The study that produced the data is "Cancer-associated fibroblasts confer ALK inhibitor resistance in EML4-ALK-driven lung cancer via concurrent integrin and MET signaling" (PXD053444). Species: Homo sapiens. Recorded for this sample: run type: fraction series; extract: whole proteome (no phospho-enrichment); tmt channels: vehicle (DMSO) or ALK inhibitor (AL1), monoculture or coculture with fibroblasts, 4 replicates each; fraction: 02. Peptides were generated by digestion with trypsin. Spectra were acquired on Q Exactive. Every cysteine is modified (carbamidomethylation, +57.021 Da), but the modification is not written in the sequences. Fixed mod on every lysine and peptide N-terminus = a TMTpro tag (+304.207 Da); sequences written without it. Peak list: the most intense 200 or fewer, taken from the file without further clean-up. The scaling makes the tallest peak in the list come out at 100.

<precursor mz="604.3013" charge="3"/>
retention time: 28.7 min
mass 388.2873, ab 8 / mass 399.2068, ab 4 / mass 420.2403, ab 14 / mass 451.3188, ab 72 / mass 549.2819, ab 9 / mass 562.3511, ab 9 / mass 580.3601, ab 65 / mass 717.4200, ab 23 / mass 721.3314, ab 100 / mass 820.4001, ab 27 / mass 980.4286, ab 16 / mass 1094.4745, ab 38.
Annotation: 451.3188 is y1 +K | 580.3601 is y2 +E | 717.4200 is y3 +H | 420.2403 is b1 +D | 549.2819 is b2 +E | 721.3314 is b4 +GD | 820.4001 is b5 +V | 980.4286 is b6 +C | 1094.4745 is b7 +N | 562.3511 is y2-H2O
First choice: DEGDVCNHEK
Assignment confidence: 0.99
Modifications: only the fixed ones | Molecular formula: C62[13C]14H121N17[15N]4O27S | Calculated monoisotopic mass: 1809.8813 Da | Share of listed intensity explained: 97% | Backbone bonds with an ion: 8 of 9 | Protein: Calcium uptake protein 1, mitochondrial (MICU1, Q9BPX6) | Protein positions: 78-87 | Precursor neutral mass: 1809.882 Da